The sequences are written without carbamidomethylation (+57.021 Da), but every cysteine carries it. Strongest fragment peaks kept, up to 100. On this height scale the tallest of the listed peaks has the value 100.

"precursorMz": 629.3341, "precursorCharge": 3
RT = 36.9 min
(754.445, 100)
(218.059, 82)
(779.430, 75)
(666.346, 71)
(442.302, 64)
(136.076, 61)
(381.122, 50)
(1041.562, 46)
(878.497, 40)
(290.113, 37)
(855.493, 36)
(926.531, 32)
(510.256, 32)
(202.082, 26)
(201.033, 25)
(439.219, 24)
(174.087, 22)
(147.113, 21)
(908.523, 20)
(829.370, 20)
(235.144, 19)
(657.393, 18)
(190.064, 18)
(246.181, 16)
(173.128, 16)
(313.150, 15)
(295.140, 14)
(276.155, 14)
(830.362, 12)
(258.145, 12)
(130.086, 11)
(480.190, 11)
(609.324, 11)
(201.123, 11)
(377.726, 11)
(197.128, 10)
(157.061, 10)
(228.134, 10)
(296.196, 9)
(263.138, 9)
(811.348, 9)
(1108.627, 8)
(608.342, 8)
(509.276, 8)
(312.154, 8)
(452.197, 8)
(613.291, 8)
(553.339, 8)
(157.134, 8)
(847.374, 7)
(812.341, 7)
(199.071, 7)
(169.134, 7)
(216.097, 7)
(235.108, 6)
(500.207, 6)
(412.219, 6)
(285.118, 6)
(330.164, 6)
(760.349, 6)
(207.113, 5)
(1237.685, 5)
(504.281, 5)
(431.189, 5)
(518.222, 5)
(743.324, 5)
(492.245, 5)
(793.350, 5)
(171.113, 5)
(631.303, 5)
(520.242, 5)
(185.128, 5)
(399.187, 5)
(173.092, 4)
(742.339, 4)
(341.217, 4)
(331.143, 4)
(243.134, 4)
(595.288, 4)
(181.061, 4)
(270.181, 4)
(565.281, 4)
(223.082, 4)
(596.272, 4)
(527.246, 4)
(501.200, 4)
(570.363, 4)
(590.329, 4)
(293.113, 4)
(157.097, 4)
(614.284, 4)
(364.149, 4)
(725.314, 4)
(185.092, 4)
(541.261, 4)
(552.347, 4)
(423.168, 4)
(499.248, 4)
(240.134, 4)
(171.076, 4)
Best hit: NSTGASLESIATPSQPVVK
ID confidence: 0.99
Theoretical neutral mass: 1884.9793 Da; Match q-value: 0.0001; Source protein: Cell division protein FtsZ (ftsZ, A0A1Q2RL55); Neutral mass: 1884.980 Da
Interpreted peaks: 130.086 is y1-17 | 147.113 is y1 | 173.128 is y3^2 | 174.087 is a2 | 202.082 is b2 | 216.097 is internal GAS | 246.181 is y2 | 285.118 is b3-18 | 295.140 is internal PSQ-18 | 296.196 is internal PVV | 312.154 is internal SLE-18 | 313.150 is internal PSQ | 330.164 is internal SLE | 377.726 is y7^2 | 412.219 is internal SQPV | 431.189 is b5 | 442.302 is y4 | 500.207 is b6-18 | 518.222 is b6 | 553.339 is y5-17 | 570.363 is y5 | 608.342 is internal PSQPVV | 613.291 is b7-18 | 631.303 is b7 | 657.393 is y6 | 742.339 is b8-18 | 743.324 is b8-17 | 754.445 is y7 | 760.349 is b8 | 829.370 is b9-18 | 847.374 is b9 | 855.493 is y8 | 908.523 is y9-18 | 926.531 is y9 | 1108.627 is y11-18 | 1237.685 is y12-18
Probably mixed in: GCYVLGVAYEK [z=2] - 218.059 is b2 | 276.155 is y2 | 381.122 is b3 | 439.219 is y3 | 480.190 is b4 | 510.256 is y4 | 609.324 is y5 | 666.346 is y6 | 779.430 is y7 | 878.497 is y8 | 1041.562 is y9

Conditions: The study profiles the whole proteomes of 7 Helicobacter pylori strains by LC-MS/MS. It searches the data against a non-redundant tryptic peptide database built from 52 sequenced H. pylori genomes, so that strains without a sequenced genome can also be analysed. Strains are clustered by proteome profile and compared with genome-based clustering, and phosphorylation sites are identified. Conditions of this sample: organism: Helicobacter pylori. Protein digestion was performed with trypsin.